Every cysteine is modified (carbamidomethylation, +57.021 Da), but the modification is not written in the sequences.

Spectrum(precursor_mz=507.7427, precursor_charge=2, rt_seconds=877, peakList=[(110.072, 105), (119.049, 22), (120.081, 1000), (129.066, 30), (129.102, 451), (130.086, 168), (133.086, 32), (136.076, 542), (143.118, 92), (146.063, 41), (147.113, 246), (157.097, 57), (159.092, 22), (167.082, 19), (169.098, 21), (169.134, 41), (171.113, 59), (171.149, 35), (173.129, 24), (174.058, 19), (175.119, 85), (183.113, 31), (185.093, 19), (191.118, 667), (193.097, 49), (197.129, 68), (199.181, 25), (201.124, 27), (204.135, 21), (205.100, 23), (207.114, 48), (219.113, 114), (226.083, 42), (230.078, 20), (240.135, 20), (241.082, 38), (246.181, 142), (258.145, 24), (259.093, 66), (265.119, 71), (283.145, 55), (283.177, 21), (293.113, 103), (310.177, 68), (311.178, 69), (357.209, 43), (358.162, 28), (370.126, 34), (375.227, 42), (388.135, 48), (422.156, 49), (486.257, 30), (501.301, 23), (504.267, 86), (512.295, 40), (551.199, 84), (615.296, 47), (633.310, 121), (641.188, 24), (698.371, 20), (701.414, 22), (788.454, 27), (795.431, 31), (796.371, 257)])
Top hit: AFYEEEVK
Assignment confidence: 99%
Also possible: none close
Chemical formula: C47H67N9O16; Theoretical neutral mass: 1013.4706 Da; Order taken from the database: A1-F2
Assigned peaks:
- 147.113: y1
- 246.181: y2
- 375.227: y3
- 504.267: y4
- 633.310: y5
- 796.371: y6
- 219.113: b2
- 129.102: y1-18
- 130.086: y1-17
- 357.209: y3-18
- 486.257: y4-18
- 615.296: y5-18
- 191.118: a2
- 241.082: internal EE-18
- 259.093: internal EE
- 265.119: internal YE-28
- 293.113: internal YE
- 358.162: internal EEV
- 370.126: internal EEE-18
- 388.135: internal EEE
- 422.156: internal YEE
- 551.199: internal YEEE
- 120.081: imm(F)
- 136.076: imm(Y)

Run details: Protease for the digest: trypsin. What were the spectra measured on? Q Exactive.